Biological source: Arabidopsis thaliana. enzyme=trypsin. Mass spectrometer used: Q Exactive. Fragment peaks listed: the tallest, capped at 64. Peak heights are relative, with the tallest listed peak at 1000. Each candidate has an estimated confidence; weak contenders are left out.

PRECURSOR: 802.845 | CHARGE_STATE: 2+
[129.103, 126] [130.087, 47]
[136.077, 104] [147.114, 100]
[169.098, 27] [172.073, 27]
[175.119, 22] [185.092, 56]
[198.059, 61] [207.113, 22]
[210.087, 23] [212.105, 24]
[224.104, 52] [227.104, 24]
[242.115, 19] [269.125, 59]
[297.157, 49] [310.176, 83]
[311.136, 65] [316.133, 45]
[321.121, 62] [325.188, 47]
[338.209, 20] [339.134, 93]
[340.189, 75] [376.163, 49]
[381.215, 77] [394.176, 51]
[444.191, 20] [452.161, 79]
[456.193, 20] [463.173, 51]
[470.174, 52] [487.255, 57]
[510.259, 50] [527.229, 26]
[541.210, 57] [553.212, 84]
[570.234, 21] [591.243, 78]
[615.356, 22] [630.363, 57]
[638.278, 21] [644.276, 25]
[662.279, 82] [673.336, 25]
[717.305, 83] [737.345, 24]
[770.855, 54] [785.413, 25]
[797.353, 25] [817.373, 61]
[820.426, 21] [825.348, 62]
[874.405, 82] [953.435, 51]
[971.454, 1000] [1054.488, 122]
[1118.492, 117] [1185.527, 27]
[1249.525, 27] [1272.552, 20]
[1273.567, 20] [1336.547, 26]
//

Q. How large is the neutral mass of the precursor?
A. Subtract 1.00728 from the m/z and multiply the result by 2: 1603.675 Da.

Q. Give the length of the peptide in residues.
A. Peptide length = 15 residues.

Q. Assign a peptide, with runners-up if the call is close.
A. {"NGPSMM[+15.9949]PGGSYEAYK": "99%"}

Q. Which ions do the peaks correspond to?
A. 129.103 = y1-H2O, 130.087 = y1-NH3, 136.077 = imm(Y), 147.114 = y1, 172.073 = b2, 185.092 = PS internal, 212.105 = PGG internal, 224.104 = GPS-H2O internal, 242.115 = GPS internal, 269.125 = b3, 310.176 = y2, 316.133 = PSM internal, 339.134 = b4-NH3, 381.215 = y3, 463.173 = PSMM[+15.9949] internal, 470.174 = b5-NH3, 510.259 = y4, 570.234 = b6-CH4SO, 591.243 = PGGSYE internal, 717.305 = y13++, 817.373 = y7, 874.405 = y8, 953.435 = y9-H2O, 971.454 = y9, 1054.488 = y10-CH4SO, 1118.492 = y10, 1185.527 = y11-CH4SO, 1249.525 = y11, 1336.547 = y12

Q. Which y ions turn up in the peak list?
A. y1, y2, y3, y4, y7, y8, y9, y10, y11, y12 and y13.

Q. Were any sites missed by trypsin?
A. Missed cleavages: none.

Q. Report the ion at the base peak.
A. Ion y9 is the peak at m/z 971.454: the last 9 residues (PGGSYEAYK), charge 1+.